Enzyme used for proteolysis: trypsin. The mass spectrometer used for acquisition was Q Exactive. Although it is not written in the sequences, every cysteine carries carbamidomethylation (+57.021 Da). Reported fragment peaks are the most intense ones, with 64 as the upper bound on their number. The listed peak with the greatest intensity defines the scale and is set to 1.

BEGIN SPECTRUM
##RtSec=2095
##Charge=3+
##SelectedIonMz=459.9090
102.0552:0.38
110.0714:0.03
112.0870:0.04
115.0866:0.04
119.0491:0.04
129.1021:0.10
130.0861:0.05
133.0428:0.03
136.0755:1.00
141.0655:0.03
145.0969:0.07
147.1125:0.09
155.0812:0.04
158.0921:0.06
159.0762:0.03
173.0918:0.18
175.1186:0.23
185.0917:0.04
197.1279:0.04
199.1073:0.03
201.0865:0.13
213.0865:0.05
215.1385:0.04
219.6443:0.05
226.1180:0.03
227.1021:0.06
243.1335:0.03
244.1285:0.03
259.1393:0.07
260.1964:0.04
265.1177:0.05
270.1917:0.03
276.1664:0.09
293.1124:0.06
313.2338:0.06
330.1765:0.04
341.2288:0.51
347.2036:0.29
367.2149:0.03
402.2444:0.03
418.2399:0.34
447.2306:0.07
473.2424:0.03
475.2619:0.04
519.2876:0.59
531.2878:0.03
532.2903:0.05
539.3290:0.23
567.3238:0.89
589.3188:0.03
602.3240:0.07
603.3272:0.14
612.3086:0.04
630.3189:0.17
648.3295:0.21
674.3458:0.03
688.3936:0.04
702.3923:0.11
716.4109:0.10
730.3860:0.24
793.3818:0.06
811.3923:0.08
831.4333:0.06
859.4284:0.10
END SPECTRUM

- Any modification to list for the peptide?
  No, there is none to report.

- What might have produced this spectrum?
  {"RLAPEYETAATR": "99%"}

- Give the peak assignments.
  - Imm-Y, 136.0755
- b5, 567.3238
- y5, 519.2876
- b3, 341.2288
- Imm-E, 102.0552
- y4, 418.2399
- y3, 347.2036
- b6, 730.3860
- y1, 175.1186
- a5, 539.3290
- y6, 648.3295
- internal-TA, 173.0918
- y6-H2O, 630.3189
- a6, 702.3923
- b7, 859.4284
- y2, 276.1664
- y7, 811.3923
- y2-NH3, 259.1393
- internal-TA-CO, 145.0969
- a3, 313.2338
- internal-EY, 293.1124
- y7-H2O, 793.3818
- a7, 831.4333
- internal-PE, 227.1021
- y1-NH3, 158.0921
- b4^2+, 219.6443
- internal-EY-CO, 265.1177
- y3-NH3, 330.1765
- Imm-R-NH3, 112.0870
- internal-TA-H2O, 155.0812
- internal-PE-CO, 199.1073
- internal-TAA, 244.1285
- b2, 270.1917
- internal-TAA-H2O, 226.1180

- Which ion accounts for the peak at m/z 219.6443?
  At m/z 219.6443 the ion is b4^2+, which denotes the first 4 residues (RLAP), charge 2+.

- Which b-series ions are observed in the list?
  b2, b3, b4, b5, b6 and b7.